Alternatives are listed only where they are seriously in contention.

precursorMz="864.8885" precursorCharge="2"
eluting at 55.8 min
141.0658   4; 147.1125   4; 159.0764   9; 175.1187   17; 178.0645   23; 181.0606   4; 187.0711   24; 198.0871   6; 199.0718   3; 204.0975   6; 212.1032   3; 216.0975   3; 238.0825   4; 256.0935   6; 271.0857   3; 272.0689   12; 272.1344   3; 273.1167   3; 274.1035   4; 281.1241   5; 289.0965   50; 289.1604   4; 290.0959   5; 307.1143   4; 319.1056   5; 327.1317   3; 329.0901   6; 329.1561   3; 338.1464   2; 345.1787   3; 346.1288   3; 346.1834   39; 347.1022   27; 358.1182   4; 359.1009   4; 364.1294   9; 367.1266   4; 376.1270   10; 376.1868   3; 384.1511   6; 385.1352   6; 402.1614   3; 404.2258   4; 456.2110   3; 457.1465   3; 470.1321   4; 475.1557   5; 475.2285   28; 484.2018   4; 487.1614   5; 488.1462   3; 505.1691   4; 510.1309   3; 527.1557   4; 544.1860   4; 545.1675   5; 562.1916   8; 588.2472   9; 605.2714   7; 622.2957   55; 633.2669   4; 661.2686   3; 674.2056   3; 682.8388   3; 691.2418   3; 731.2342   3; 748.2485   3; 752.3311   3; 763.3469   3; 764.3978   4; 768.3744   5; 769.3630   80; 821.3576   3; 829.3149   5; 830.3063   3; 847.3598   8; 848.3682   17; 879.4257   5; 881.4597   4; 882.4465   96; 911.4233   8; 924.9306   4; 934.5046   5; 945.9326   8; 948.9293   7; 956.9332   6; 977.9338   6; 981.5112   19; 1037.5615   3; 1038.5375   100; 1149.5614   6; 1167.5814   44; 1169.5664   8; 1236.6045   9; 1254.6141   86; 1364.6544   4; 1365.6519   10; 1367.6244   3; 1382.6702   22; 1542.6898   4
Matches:
* GEC[Carbamidomethyl]QSEGVLFFQ[Deamidated]GNR [0.99]
Modifications: carbamidomethylation on C3 and deamidation on Q12; Molecular formula: C73H109N21O26S; Monoisotopic mass: 1727.7573 Da; Mass error: +3.0 ppm; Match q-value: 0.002
Peaks accounted for:
1038.5375 → y9
882.4465 → y7
1254.6141 → y11
769.3630 → y6
622.2957 → y5
289.0965 → int(C[Carbamidomethyl]Q)
1167.5814 → y10
346.1834 → y3
475.2285 → y4
347.1022 → b3
187.0711 → b2
1382.6702 → y12
981.5112 → y8
175.1187 → y1
1365.6519 → y12-NH3
376.1270 → int(C[Carbamidomethyl]QS)
159.0764 → a2
1236.6045 → y11-H2O
562.1916 → b5
605.2714 → y5-NH3
256.0935 → int(SEG-H2O)
1149.5614 → y10-H2O
198.0871 → int(QS-H2O)
329.0901 → b3-H2O
545.1675 → b5-NH3
319.1056 → a3
829.3149 → b8-H2O
475.1557 → b4
274.1035 → int(SEG)
358.1182 → int(C[Carbamidomethyl]QS-H2O)
1364.6544 → y12-H2O
289.1604 → y2
1542.6898 → y13
505.1691 → int(EC[Carbamidomethyl]QS)
544.1860 → b5-H2O
682.8388 → y12-H2O^2
763.3469 → y13-NH3^2
216.0975 → int(QS)
691.2418 → b6
329.1561 → y3-NH3
272.1344 → y2-NH3
402.1614 → int(QSEG)
748.2485 → b7
830.3063 → b8-NH3
457.1465 → b4-H2O
674.2056 → b6-NH3
731.2342 → b7-NH3
752.3311 → y6-NH3

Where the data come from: Species: Mus musculus. Conditions of this sample: genotype: wild type; material: platelet releasate; treatment: thrombin 0.5 U/ml; time: 5 min; sex: male. Digestion of the proteins employed trypsin. Acquisition: HCD on Q Exactive HF.